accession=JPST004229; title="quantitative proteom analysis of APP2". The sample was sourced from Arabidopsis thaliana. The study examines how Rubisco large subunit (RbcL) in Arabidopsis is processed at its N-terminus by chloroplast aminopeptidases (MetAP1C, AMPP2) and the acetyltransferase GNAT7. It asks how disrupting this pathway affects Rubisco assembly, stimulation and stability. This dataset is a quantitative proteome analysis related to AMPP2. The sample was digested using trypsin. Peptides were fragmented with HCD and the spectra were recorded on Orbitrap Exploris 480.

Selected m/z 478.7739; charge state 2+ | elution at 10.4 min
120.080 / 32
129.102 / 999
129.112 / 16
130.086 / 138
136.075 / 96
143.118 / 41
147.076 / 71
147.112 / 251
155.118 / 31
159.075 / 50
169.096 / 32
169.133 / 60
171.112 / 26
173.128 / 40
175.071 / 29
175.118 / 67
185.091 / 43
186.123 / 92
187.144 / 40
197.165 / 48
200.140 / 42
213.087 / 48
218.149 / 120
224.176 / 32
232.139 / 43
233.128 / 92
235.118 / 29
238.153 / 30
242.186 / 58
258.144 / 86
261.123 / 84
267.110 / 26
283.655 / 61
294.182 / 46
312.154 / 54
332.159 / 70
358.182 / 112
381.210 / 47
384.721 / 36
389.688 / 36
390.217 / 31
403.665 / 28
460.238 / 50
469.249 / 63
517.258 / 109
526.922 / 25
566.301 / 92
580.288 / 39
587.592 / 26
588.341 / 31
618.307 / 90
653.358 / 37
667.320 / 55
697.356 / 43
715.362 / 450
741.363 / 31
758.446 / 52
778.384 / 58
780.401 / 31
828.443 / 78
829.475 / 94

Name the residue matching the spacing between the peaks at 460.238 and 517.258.
The residue mass of glycine (G) is 57.021, which matches the gap of 57.020.

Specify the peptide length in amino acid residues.
Length: 9 residues.

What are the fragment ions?
129.102 y1-H2O; 130.086 y1-NH3; 147.112 y1; 224.176 b2-H2O; 242.186 b2; 258.144 y2-H2O; 358.182 y7^2; 460.238 y4; 517.258 y5; 618.307 y6; 697.356 y7-H2O; 715.362 y7; 828.443 y8

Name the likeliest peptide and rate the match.
KLPTGPSEK (0.98)

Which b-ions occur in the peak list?
b2.

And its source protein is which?
5-formyltetrahydrofolate cyclo-ligase-like protein COG0212 (COG0212, Q9SRE0), residues 336 to 344; it is shared, with other genes numbering 1.

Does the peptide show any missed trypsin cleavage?
Missed cleavages: 1; C-terminal to K1.